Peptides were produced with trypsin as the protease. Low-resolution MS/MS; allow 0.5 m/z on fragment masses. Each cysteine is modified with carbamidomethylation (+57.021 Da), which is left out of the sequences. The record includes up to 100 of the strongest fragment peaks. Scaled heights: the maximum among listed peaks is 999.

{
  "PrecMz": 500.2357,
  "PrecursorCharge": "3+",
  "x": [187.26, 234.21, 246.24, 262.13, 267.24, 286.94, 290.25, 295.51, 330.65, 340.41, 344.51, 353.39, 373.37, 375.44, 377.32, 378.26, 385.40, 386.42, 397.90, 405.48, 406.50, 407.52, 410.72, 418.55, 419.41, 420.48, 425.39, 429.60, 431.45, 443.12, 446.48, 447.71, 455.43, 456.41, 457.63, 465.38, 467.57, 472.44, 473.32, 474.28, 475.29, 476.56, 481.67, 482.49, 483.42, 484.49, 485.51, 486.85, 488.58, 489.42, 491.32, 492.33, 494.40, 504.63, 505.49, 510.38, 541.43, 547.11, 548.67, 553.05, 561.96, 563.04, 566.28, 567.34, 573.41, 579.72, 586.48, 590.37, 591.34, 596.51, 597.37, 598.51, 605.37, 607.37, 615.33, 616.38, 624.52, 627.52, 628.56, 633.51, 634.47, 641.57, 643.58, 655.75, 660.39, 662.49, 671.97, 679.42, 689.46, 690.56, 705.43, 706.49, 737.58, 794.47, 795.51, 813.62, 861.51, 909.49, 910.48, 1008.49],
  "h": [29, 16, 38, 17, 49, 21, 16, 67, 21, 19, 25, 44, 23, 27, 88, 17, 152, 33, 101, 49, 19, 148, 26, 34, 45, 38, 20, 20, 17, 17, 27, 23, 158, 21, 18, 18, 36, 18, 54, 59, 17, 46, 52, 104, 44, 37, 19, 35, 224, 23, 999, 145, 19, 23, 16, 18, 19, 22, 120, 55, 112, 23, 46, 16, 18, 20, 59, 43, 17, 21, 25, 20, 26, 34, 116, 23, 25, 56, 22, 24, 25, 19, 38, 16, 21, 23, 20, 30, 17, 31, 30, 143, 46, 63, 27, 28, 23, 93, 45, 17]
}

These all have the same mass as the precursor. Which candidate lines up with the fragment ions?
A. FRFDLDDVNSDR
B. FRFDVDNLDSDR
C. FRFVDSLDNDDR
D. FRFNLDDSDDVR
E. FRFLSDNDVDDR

A = FRFDLDDVNSDR.

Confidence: very strong
Fragment matches:
377.32,y3
378.26,y3 13C
397.90,b6++
455.43,b7++
473.32,y4-H2O
491.32,y4
492.33,y4 13C
561.96,b9++
566.28,b4
567.34,b4 13C
590.37,y5
591.34,y5 13C
679.42,b5
705.43,y6
794.47,b6
795.51,b6 13C
909.49,b7
910.48,b7 13C